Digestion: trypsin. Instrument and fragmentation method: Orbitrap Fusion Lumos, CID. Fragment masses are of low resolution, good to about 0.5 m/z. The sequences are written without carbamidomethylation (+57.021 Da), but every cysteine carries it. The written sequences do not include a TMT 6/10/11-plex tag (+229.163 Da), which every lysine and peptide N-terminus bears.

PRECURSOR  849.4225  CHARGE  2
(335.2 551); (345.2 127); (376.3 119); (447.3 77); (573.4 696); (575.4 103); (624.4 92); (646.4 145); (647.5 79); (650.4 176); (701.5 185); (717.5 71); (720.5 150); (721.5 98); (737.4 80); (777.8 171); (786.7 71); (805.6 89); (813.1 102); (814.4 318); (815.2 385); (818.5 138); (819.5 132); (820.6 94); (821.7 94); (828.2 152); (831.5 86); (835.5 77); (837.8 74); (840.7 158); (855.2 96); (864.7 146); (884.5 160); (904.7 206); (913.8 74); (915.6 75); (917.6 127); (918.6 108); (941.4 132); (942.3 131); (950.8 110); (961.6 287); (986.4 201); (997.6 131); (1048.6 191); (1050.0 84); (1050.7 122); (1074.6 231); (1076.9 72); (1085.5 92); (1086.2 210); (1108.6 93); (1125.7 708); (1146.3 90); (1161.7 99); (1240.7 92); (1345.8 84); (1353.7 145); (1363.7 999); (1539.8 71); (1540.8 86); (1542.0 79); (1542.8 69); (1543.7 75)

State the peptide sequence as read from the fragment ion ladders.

Precursor record: m/z 849.4225 | charge 2+ | neutral mass 1696.830 Da.

Starting from water plus a proton (19.018), the y series reads from the C-terminus:
y2 335.2: +316.2 = a mass that would fit C(+57.02) + R
y? 624.4: +289.2 = a mass that would fit C(+57.02) + E
y? 737.4: +113.0 = L/I
y? 884.5: +147.1 = F
y? 997.6: +113.1 = L/I
y? 1125.7: +128.1 = Q
y? 1240.7: +115.0 = D
y? 1353.7: +113.0 = L/I
MH+ - last y ion: 344.1 = D with the terminal +229.16

b series read N-terminus first; origin at a proton (1.007):
b1 345.2: +344.2 = D with the terminal +229.16
b3 573.4: +228.2 = a mass that would fit D + L/I, or E + V, or M + P, or N + N
b4 701.5: +128.1 = Q
b5 814.4: +112.9 = L/I
b6 961.6: +147.2 = F
b7 1074.6: +113.0 = L/I
b8 1161.7: +87.1 = S
b10 1363.7: +202.0 = a mass that would fit A + M, or D + S, or T + T
Final b -> MH+ less water: 316.1 = a mass that would fit C(+57.02) + R

Result: DLDQLFLS<gap 202.0><gap 316.2>, incomplete where a mass is shown. Each L may be isoleucine.

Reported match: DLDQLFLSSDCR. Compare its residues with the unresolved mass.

SD weighs 202.059, for the gap of 202.0.
C[+57.0215]R weighs 316.132, for the gap of 316.2.
The whole peptide comes to 1696.829 Da, against 1696.830 measured.

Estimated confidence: near certain, 99%
Labelled peaks: 335.2 -> y2, 624.4 -> y5, 737.4 -> y6, 884.5 -> y7, 997.6 -> y8, 1125.7 -> y9, 1240.7 -> y10, 1353.7 -> y11, 345.2 -> b1, 573.4 -> b3, 701.5 -> b4, 814.4 -> b5, 961.6 -> b6, 1074.6 -> b7, 1161.7 -> b8, 1363.7 -> b10, 1108.6 -> y9-NH3, 1345.8 -> b10-H2O, 786.7 -> a5, 840.7 -> p-H2O^2